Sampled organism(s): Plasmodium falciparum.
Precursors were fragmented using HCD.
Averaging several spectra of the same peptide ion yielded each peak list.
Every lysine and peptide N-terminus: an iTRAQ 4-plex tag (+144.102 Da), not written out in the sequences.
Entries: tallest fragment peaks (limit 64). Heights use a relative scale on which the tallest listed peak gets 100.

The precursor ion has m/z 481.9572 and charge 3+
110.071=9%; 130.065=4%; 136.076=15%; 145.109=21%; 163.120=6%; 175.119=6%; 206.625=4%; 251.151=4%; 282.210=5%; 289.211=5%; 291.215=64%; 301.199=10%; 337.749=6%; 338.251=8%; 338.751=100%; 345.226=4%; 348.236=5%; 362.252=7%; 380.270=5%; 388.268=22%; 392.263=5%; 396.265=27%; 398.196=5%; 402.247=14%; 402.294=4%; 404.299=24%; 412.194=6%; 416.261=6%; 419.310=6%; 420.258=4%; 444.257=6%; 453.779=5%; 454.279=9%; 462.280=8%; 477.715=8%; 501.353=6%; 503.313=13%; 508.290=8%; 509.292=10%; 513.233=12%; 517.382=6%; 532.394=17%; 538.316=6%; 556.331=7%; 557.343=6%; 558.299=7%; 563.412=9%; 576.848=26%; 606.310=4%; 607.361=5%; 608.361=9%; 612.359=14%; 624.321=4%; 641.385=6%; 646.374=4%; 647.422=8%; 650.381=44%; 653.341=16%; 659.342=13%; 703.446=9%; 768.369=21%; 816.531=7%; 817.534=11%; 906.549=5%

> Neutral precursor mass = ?
1442.850 Da, found by subtracting 1.00728 from the m/z and multiplying the difference by 3.

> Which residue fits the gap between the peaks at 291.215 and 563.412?
Gap of 272.197 observed, consistent with residue mass 272.197 for lysine (K) with an iTRAQ 4-plex tag.

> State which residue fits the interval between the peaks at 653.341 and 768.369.
The two peaks differ by 115.028; this matches aspartate (D), residue mass 115.027.

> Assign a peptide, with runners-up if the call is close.
FFVDDIKK
Confidence: secure

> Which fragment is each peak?
y(1): 291.215
y(2): 563.412
y(2)^2: 282.210
y(3)^2: 338.751
y(4)^2: 396.265
y(5): 906.549
y(5)^2: 453.779
y(6)^2: 503.313
y(7)^2: 576.848
b(3): 538.316
b(4): 653.341
b(5): 768.369
cleaved tag: 145.109

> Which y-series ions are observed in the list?
y1, y2, y3, y4, y5, y6 and y7.

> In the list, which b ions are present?
b3, b4 and b5.